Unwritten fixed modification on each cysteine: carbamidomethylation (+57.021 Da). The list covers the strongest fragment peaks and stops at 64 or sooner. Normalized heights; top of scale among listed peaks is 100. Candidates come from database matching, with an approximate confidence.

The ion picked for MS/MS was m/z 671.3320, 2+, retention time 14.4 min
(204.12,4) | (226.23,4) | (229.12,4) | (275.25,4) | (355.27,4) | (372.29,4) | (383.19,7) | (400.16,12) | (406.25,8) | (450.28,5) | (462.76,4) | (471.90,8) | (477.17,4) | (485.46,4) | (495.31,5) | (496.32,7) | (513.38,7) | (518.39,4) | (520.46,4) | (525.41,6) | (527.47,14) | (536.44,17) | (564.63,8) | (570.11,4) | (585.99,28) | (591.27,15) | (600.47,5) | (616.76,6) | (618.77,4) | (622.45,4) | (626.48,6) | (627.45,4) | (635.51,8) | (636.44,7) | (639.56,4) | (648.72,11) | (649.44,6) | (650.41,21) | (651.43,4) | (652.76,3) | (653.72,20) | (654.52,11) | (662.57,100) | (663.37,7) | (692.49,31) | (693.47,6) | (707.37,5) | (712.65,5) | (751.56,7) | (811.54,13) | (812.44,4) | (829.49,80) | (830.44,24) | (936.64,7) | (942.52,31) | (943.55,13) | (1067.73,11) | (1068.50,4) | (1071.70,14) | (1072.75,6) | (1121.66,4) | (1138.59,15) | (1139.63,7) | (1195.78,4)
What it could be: unknown
Precursor neutral mass: 1340.649 Da

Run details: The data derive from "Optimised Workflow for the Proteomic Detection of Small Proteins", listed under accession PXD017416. Biological source: Bacillus subtilis subsp. subtilis str. 168. Conditions of this sample: strain: 168 trp+; material: cells (intracellular proteins); extract: Lys-C digest; method: LTQ Orbitrap Elite, CID. Dissociation method: CID. MS2 resolution: low (0.5 m/z tolerance).